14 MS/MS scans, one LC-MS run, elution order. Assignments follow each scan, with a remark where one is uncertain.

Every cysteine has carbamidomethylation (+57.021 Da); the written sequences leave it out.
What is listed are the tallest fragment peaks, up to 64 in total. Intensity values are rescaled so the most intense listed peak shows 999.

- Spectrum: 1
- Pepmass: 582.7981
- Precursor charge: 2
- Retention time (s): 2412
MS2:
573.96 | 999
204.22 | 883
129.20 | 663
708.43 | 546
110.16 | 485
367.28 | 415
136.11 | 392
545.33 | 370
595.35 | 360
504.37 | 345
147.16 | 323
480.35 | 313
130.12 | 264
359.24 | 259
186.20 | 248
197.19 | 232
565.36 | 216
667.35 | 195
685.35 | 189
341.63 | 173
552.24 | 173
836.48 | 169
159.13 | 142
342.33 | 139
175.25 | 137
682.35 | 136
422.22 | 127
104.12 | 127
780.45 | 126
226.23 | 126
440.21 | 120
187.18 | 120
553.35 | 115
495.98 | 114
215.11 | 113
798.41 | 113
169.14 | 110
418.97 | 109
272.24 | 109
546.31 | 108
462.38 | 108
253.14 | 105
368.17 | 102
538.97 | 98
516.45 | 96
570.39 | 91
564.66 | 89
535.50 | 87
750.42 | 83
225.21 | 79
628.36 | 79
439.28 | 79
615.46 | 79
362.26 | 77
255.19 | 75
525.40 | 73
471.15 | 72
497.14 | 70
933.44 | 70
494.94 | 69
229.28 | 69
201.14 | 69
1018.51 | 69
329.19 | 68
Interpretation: [Acetyl]-DGNKLDLYGK
Assignment confidence: 0.85
Molecular formula: C51H81N13O18
Mass error: -0.5 ppm
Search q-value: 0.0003
Ions assigned:
- 129.20: y1-H2O
- 136.11: Y immonium
- 147.16: y1
- 186.20: y2-H2O
- 197.19: b2-H2O
- 204.22: y2
- 215.11: b2
- 329.19: b3
- 367.28: y3
- 368.17: y3 isotope
- 418.97: y7 2+
- 439.28: b4-H2O
- 440.21: b4-NH3
- 462.38: y4-H2O
- 480.35: y4
- 504.37: y9 2+
- 552.24: b5-H2O
- 570.39: b5
- 573.96: parent-H2O 2+
- 595.35: y5
- 667.35: b6-H2O
- 685.35: b6
- 708.43: y6
- 780.45: b7-H2O
- 798.41: b7
- 836.48: y7
- 1018.51: b9

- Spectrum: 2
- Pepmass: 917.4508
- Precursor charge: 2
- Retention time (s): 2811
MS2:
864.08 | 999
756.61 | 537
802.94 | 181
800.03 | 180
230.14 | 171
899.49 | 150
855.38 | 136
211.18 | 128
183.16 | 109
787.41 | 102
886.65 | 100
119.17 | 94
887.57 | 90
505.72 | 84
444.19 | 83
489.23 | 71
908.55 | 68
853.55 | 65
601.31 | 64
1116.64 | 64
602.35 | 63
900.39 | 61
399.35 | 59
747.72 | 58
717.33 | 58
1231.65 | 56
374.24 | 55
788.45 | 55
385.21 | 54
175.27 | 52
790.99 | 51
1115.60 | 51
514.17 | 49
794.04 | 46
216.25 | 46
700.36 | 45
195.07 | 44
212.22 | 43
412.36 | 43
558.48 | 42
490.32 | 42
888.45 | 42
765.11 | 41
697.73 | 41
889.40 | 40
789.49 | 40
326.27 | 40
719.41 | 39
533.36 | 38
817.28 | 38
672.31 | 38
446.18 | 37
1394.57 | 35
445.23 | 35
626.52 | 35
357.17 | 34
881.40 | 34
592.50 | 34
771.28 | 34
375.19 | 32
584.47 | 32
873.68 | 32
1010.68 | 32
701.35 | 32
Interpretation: TQPLYDTQ[Deamidated]VSVSHTTR
Assignment confidence: 0.45
Ions assigned:
- 175.27: y1
- 230.14: b2
- 412.36: a4
- 444.19: y8 2+
- 514.17: y4
- 601.31: y5
- 787.41: y7
- 788.45: y7 isotope
- 802.94: y14 2+
- 886.65: y8
- 908.55: parent-H2O 2+
- 1231.65: y11

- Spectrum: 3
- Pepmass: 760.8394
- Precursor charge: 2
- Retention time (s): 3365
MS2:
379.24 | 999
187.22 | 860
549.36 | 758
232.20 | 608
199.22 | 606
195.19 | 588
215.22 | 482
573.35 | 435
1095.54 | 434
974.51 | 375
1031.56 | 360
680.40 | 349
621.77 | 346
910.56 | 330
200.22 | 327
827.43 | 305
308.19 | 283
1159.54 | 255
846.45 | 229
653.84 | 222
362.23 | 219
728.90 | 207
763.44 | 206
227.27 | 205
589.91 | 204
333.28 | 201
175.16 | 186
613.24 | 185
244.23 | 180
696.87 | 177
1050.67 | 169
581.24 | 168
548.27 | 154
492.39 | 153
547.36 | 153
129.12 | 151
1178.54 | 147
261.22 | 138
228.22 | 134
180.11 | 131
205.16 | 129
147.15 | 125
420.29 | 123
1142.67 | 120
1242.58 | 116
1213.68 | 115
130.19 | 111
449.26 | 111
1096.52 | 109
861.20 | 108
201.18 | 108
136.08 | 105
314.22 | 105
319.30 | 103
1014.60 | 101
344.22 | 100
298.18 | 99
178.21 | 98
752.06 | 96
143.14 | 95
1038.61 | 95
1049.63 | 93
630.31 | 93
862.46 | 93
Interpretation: TLM[Oxidation]GQMM[Dioxidation]MGIFGR
Assignment confidence: 0.50
Other possibilities: TLM[Oxidation]GQM[Dioxidation]MMGIFGR (0.35)
Same sequence; the site is what is uncertain.
Protein's organism: Salmonella phage
Ions assigned (top candidate):
- 175.16: y1
- 187.22: a2
- 215.22: b2
- 232.20: y2
- 344.22: b3-H2O
- 362.23: b3
- 379.24: y3
- 492.39: y4
- 547.36: b5
- 549.36: y5
- 653.84: y11 2+
- 680.40: y6
- 752.06: parent-H2O 2+
- 974.51: y8
- 1159.54: y10

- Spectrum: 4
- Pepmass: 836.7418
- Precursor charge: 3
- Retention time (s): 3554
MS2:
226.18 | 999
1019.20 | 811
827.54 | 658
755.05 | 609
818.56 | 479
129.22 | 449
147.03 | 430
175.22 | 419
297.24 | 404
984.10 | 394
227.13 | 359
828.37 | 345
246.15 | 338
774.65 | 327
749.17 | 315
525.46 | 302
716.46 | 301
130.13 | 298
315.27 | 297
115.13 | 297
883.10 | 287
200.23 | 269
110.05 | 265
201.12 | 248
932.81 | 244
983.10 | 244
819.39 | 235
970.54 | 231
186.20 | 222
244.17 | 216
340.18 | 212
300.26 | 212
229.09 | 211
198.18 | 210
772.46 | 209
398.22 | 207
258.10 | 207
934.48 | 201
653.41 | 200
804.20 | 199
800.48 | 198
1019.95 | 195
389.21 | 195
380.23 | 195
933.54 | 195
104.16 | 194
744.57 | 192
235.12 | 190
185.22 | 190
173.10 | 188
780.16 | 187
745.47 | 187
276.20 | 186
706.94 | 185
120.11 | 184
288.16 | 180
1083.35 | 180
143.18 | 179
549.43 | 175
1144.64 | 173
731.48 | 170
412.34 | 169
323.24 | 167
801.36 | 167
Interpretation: MNPQATTTDELTFTRPQGELEK selected as M+1
Assignment confidence: 0.98
Molecular formula: C106H171N29O39S
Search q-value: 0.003
Ions assigned:
- 120.11: F immonium
- 129.22: y1-H2O
- 147.03: y1
- 229.09: b2-NH3
- 246.15: b2
- 258.10: y2-H2O
- 276.20: y2
- 288.16: y5 2+
- 315.27: a3
- 389.21: y3
- 653.41: y11 2+
- 755.05: y20 3+
- 774.65: y13 2+
- 800.48: y7
- 1019.20: y18 2+
- 1083.35: y19 2+

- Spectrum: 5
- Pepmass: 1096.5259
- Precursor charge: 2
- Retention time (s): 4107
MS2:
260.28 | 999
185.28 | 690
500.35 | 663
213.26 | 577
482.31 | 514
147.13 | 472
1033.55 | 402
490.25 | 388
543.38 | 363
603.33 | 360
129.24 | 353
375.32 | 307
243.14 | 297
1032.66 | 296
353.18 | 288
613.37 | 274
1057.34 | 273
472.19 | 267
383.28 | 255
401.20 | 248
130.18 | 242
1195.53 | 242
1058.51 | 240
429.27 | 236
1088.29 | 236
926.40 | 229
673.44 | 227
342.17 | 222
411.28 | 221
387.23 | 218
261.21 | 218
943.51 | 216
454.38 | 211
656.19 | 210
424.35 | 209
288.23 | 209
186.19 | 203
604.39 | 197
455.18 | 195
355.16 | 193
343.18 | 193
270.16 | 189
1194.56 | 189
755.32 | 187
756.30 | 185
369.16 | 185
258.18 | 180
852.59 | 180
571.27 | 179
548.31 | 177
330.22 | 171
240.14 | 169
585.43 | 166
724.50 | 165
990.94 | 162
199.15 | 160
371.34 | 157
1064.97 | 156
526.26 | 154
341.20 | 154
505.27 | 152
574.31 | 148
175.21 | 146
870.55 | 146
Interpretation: VLESAIANAEHND[Dehydrated]GADIDDLK
Assignment confidence: 0.45
Other possibilities: VLESAIANAEHNDGAD[Dehydrated]IDDLK (0.30); VLESAIANAEHNDGADID[Dehydrated]DLK (0.15)
Same sequence; the site is what is uncertain.
Ions assigned (top candidate):
- 129.24: y1-H2O
- 147.13: y1
- 185.28: a2
- 213.26: b2
- 260.28: y2
- 342.17: b3
- 375.32: y3
- 401.20: a4
- 411.28: b4-H2O
- 429.27: b4
- 482.31: b5-H2O
- 490.25: y4
- 500.35: b5
- 585.43: a6
- 603.33: y5
- 613.37: b6
- 926.40: y9-NH3
- 943.51: y9
- 1194.56: y11

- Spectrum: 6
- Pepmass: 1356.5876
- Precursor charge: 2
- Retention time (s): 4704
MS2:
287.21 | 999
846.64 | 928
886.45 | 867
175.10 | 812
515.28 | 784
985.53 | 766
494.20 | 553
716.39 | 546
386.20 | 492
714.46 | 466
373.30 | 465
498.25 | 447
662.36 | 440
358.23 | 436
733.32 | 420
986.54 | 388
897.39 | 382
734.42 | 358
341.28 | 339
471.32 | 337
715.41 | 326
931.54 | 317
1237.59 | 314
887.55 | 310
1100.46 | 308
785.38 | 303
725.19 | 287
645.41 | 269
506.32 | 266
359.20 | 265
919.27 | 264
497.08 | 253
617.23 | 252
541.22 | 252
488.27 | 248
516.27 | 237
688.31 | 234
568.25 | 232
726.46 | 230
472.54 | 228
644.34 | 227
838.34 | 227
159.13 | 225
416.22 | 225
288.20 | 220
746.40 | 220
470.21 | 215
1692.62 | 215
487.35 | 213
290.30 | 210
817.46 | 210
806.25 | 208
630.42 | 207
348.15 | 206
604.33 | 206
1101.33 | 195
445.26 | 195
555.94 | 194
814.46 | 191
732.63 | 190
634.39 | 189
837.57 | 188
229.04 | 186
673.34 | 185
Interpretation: DGNVEFAWTPNEN[Deamidated]HDVTAGYGFDR
Assignment confidence: 0.45
Other possibilities: DGNVEFAWTPN[Deamidated]ENHDVTAGYGFDR (0.35); DGNVEFAWTPNENHDVTAGYGFDR selected as M+1 (0.15)
Ions assigned (top candidate):
- 159.13: W immonium
- 175.10: y1
- 287.21: b3
- 290.30: y2
- 358.23: a4
- 386.20: b4
- 494.20: y4
- 498.25: b5-NH3
- 515.28: b5
- 516.27: b5 isotope
- 634.39: a6
- 644.34: b6-H2O
- 645.41: b6-NH3
- 662.36: b6
- 714.46: y6
- 716.39: b7-NH3
- 733.32: b7
- 785.38: y7
- 886.45: y8
- 887.55: y8 isotope
- 897.39: y16 2+
- 985.53: y9
- 986.54: y9 isotope
- 1100.46: y10 or b10-NH3
- 1237.59: y11
- 1692.62: y15

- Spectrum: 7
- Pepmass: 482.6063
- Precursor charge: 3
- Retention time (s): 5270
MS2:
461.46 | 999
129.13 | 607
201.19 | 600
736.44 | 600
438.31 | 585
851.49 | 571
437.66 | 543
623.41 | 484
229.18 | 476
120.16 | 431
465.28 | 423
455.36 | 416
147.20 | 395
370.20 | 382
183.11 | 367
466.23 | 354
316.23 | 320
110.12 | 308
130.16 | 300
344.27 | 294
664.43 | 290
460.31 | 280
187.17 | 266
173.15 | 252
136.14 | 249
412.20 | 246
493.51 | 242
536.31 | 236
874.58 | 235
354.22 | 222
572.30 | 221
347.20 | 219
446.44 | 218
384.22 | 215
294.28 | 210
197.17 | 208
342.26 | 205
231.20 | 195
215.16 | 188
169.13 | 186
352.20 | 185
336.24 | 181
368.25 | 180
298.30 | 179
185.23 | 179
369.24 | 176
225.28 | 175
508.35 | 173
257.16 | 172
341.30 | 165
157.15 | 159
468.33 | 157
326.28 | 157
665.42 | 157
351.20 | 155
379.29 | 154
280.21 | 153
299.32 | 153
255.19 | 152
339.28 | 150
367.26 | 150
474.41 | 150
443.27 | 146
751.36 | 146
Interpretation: [Acetyl]-MGLVEPLKELFK
Assignment confidence: 0.80
Ions assigned:
- 120.16: F immonium
- 129.13: y1-H2O
- 147.20: y1
- 231.20: b2
- 294.28: y2
- 316.23: a3
- 326.28: b3-H2O or b6-H2O 2+
- 344.27: b3
- 437.66: y7 2+
- 443.27: b4
- 536.31: y4
- 572.30: b5
- 664.43: y5
- 665.42: y5 isotope
- 874.58: y7

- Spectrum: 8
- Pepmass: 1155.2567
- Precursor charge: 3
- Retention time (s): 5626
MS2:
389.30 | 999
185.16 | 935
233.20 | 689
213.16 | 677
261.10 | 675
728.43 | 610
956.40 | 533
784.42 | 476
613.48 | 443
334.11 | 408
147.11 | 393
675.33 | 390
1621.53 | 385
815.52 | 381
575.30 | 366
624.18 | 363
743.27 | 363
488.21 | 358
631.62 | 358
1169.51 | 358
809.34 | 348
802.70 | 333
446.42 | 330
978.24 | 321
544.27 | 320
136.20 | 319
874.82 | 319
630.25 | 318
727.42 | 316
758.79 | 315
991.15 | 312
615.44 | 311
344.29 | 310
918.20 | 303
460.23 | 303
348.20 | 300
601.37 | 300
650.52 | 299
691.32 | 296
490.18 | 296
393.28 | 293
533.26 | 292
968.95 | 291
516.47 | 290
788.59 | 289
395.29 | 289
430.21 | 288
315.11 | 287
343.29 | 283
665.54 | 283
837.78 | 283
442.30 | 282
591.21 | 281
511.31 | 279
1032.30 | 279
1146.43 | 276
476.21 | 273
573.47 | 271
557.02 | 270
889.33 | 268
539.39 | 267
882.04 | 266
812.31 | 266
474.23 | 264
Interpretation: LAMEAFEQGQAATTALN[Deamidated]AANEITVAAFLAQQIR
Assignment confidence: 0.20
Other possibilities: LAMEAFEQGQAATTALNAAN[Deamidated]EITVAAFLAQQIR (0.15); LAMEAFEQ[Deamidated]GQAATTALNAANEITVAAFLAQQIR (0.10)
Ions assigned (top candidate):
- 185.16: b2
- 474.23: y8 2+
- 516.47: b5
- 544.27: y4
- 615.44: y5
- 728.43: y6
- 874.82: b17 2+

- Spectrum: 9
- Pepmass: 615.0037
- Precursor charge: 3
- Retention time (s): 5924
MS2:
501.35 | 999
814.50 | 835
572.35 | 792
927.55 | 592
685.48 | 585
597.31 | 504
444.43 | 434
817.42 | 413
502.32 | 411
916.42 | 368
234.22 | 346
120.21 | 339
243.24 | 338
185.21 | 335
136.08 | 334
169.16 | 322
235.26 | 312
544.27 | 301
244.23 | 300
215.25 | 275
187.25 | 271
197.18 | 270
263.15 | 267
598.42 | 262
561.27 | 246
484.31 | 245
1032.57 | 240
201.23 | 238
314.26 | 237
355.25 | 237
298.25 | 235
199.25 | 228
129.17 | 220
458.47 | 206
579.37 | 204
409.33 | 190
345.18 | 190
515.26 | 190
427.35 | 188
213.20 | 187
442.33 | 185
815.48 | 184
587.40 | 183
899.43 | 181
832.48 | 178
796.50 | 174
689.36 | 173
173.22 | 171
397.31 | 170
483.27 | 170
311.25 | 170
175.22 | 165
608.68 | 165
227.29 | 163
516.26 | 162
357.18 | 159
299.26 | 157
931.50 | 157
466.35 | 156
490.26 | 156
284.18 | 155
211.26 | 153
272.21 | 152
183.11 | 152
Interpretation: N[Deamidated]FINAQQVIELAGPLSK
Assignment confidence: 0.85
Other possibilities: NFIN[Deamidated]AQQVIELAGPLSK (0.10)
Same sequence; the site is what is uncertain.
Molecular formula: C83H135N21O26
Mass error: +0.3 ppm
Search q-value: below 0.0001
Ions assigned (top candidate):
- 120.21: F immonium
- 129.17: y1-H2O
- 234.22: y2
- 263.15: b2
- 444.43: y4
- 484.31: y5-NH3
- 490.26: b4
- 501.35: y5
- 502.32: y5 isotope
- 515.26: b9 2+
- 544.27: b5-NH3
- 561.27: b5
- 572.35: y6
- 685.48: y7
- 689.36: b6
- 796.50: b15-H2O 2+ or y8-H2O
- 814.50: y8
- 815.48: y8 isotope
- 817.42: b7
- 916.42: b8
- 927.55: y9

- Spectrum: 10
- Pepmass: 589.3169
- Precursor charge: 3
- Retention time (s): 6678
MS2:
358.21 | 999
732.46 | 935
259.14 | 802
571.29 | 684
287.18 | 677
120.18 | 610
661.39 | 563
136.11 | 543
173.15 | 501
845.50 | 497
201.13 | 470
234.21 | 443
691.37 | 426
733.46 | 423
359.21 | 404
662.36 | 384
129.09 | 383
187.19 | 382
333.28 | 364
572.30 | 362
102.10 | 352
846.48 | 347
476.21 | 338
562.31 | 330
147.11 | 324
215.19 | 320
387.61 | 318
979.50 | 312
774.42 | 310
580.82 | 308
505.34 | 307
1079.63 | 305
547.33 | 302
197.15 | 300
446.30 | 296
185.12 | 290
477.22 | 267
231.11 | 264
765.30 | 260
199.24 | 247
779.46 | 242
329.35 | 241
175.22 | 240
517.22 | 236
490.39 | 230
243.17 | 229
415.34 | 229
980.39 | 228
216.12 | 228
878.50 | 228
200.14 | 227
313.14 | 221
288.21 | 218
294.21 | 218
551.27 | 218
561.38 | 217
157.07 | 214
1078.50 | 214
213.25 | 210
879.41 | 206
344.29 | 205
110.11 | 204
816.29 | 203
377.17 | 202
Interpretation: [Delta:H(2)C(2)]-FLAFGETELANTLVSK
Assignment confidence: 0.85
Mass error: -0.5 ppm
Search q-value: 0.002
Ions assigned:
- 120.18: F immonium
- 129.09: y1-H2O
- 147.11: y1
- 234.21: y2
- 259.14: a2
- 287.18: b2
- 333.28: y3
- 358.21: b3
- 446.30: y4
- 505.34: b4
- 547.33: y5
- 562.31: b5
- 661.39: y6
- 691.37: b6
- 732.46: y7
- 733.46: y7 isotope
- 774.42: b7-H2O
- 845.50: y8
- 846.48: y8 isotope

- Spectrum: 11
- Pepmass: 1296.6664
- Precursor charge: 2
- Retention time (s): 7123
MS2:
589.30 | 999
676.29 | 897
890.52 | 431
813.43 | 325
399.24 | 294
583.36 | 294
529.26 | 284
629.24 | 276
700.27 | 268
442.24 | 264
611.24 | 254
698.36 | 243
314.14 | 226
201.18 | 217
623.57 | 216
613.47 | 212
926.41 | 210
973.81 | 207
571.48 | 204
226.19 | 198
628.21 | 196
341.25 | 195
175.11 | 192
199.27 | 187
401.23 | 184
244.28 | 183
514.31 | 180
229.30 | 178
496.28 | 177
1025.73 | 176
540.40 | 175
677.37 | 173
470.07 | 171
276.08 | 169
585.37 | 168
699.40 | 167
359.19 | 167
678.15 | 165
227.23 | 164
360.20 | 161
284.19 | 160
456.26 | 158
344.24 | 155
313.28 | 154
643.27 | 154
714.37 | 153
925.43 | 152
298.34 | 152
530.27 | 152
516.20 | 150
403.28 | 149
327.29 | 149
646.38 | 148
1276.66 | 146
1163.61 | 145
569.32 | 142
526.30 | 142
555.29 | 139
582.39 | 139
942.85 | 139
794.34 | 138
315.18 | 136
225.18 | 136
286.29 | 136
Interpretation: LGVEN[Deamidated]DIALLNYLSSVTLSPTDKE
Assignment confidence: 0.80
Other possibilities: LGVENDIALLN[Deamidated]YLSSVTLSPTDKE (0.05)
Same sequence; the site is what is uncertain.
Ions assigned (top candidate):
- 276.08: y2
- 399.24: b4
- 496.28: b5-H2O
- 514.31: b5
- 589.30: y5
- 611.24: b6-H2O
- 629.24: b6
- 676.29: y6
- 677.37: y6 isotope
- 714.37: a7
- 813.43: b8
- 890.52: y8
- 926.41: b9
- 1163.61: y11
- 1276.66: y12

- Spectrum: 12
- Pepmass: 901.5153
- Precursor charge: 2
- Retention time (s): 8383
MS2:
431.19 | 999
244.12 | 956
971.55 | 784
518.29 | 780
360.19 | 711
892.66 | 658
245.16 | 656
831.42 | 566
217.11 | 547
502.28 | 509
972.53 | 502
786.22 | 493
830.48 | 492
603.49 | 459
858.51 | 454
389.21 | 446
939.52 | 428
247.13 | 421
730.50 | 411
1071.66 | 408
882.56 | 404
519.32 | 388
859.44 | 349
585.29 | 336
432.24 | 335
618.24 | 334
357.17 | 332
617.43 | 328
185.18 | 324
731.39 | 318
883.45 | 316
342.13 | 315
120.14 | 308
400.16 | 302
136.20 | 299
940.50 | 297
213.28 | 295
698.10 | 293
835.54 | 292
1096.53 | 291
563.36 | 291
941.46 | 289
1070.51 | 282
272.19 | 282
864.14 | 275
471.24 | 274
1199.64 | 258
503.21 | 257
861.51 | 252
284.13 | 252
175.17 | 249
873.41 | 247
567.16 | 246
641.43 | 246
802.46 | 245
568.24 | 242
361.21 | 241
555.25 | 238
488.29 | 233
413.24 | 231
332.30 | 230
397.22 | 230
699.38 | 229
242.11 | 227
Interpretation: [Carbamyl]-FGLAATQVLQLVETLR
Assignment confidence: 0.85
Molecular formula: C81H136N22O24
Mass error: +3.5 ppm
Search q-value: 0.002
Ions assigned:
- 120.14: F immonium
- 175.17: y1
- 361.21: b3
- 389.21: y3
- 503.21: b5
- 518.29: y4
- 617.43: y5
- 641.43: y11-H2O 2+
- 730.50: y6
- 831.42: b8
- 858.51: y7
- 892.66: parent-H2O 2+
- 971.55: y8
- 972.53: y8 isotope
- 1070.51: y9

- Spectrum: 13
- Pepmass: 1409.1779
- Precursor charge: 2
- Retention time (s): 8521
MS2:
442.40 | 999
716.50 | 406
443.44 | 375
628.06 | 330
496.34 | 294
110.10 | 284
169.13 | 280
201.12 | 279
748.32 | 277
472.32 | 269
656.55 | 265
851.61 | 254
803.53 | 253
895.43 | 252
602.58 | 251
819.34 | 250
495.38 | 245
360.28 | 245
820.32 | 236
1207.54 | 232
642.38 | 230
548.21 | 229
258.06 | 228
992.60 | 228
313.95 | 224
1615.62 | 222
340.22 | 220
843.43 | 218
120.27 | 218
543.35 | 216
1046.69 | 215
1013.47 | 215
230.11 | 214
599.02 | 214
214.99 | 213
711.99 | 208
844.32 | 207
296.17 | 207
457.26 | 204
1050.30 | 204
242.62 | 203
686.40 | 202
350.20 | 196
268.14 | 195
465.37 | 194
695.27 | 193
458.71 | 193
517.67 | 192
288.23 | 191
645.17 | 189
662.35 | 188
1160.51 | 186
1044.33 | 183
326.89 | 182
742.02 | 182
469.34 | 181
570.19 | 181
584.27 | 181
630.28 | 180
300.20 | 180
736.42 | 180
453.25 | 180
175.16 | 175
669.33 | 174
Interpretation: AEIFSLFAENNMELTDSTM[Oxidation]LTPGIR selected as M+1
Assignment confidence: 0.45
Other possibilities: AEIFSLFAENNMELTDSTM[Oxidation]LTPGLR selected as M+1 (0.45)
The I/L forms fit the peaks equally well.
Ions assigned (top candidate):
- 120.27: F immonium
- 175.16: y1
- 201.12: b2
- 288.23: y2
- 296.17: b3-H2O
- 442.40: y4
- 443.44: y4 isotope
- 543.35: y5
- 548.21: b5
- 656.55: y6
- 716.50: y13-H2O 2+
- 803.53: y7
- 851.61: a8
- 1207.54: y11

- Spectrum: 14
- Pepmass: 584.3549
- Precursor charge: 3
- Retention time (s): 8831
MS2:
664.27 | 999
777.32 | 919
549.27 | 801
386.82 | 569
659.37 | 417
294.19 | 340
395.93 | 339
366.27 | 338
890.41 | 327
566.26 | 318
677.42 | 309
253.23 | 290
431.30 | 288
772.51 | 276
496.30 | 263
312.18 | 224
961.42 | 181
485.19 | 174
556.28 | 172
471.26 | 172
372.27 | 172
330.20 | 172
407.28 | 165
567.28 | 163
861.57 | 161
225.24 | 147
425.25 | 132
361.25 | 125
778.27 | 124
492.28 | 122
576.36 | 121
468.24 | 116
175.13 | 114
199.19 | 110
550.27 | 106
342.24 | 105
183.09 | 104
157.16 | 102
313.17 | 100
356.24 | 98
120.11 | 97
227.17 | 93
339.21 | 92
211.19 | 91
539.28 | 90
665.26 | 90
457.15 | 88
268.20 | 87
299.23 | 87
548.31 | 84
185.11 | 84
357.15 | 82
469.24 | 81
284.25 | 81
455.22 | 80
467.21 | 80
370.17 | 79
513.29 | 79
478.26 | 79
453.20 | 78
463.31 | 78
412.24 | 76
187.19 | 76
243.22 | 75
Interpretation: [Delta:H(2)C(2)]-ILLPLTLAILDGMSVR
Assignment confidence: 0.85
Mass error: +0.1 ppm
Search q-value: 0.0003
Ions assigned:
- 175.13: y1
- 225.24: a2
- 253.23: b2
- 361.25: y3
- 366.27: b3
- 395.93: b7 2+
- 431.30: b8 2+
- 463.31: b4
- 492.28: y4
- 549.27: y5
- 550.27: y5 isotope
- 576.36: b5
- 659.37: b6-H2O
- 664.27: y6
- 665.26: y6 isotope
- 677.42: b6
- 772.51: b7-H2O
- 777.32: y7
- 778.27: y7 isotope
- 861.57: b8
- 890.41: y8
- 961.42: y9

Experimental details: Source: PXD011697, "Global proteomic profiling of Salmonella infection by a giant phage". organism=Salmonella phage SPN3US. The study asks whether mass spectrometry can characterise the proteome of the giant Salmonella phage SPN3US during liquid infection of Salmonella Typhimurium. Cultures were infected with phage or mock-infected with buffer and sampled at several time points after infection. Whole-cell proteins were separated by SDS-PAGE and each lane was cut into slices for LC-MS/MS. Experimental condition: material: cells; medium: M9CA medium with glucose. Digestion was done with trypsin. The data come from Orbitrap Fusion Lumos. Expect fragment mass errors of up to 0.5 m/z.